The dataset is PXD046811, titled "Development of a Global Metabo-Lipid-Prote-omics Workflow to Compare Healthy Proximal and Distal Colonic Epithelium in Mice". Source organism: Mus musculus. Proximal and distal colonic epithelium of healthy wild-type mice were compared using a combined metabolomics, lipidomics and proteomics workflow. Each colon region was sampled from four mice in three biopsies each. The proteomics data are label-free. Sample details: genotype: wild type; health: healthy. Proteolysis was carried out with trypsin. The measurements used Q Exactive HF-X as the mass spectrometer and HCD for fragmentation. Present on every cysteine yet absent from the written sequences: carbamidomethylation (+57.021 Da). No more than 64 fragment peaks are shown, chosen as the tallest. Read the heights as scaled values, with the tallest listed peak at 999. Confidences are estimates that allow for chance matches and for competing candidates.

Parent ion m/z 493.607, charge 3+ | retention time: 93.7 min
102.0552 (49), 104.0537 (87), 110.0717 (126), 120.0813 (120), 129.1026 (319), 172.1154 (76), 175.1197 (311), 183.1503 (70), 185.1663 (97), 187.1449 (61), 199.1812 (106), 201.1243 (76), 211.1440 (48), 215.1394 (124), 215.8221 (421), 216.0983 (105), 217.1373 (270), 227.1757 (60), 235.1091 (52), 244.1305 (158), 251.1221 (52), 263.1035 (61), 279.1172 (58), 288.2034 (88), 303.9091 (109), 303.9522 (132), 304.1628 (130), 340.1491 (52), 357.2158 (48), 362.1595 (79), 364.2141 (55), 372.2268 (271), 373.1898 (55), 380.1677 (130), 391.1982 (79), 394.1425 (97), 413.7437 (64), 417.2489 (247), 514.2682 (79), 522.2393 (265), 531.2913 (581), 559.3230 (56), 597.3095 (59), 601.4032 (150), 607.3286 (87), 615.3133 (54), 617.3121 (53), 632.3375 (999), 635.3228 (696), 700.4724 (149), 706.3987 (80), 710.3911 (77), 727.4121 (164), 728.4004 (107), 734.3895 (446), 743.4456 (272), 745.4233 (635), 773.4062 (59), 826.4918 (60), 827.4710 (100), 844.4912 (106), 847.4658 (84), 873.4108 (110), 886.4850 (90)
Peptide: KDFMIVLTNLER
Match confidence: high
Modifications: none
Intensity explained: 63%
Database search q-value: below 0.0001
Source protein: Laminin subunit alpha-2 (Lama2, Q60675)
Residues: 668-679
Precursor neutral mass: 1477.799 Da
Identified fragments: 632.3375 [y5+] | 635.3228 [b5+] | 745.4233 [y6+] | 531.2913 [y4+] | 734.3895 [b6+] | 175.1197 [y1+] | 522.2393 [b4+] | 417.2489 [y3+] | 727.4121 [y6-H2O+] | 244.1305 [b2+] | 304.1628 [y2+] | 215.1394 [internal-LT] | 120.0813 [imm(F)] | 728.4004 [y6-NH3+] | 844.4912 [y7+] | 216.0983 [internal-TN] | 827.4710 [y7-NH3+] | 394.1425 [internal-DFM] | 607.3286 [a5+] | 104.0537 [imm(M)] | 706.3987 [a6+] | 391.1982 [b3+] | 514.2682 [y4-NH3+] | 413.7437 [y7-H2O++] | 187.1449 [internal-LT-CO] | 263.1035 [internal-DF] | 279.1172 [internal-FM] | 373.1898 [b3-H2O+] | 364.2141 [y6-H2O++] | 615.3133 [y5-NH3+] | 617.3121 [b5-H2O+] | 251.1221 [internal-FM-CO] | 235.1091 [internal-DF-CO] | 102.0552 [imm(E)]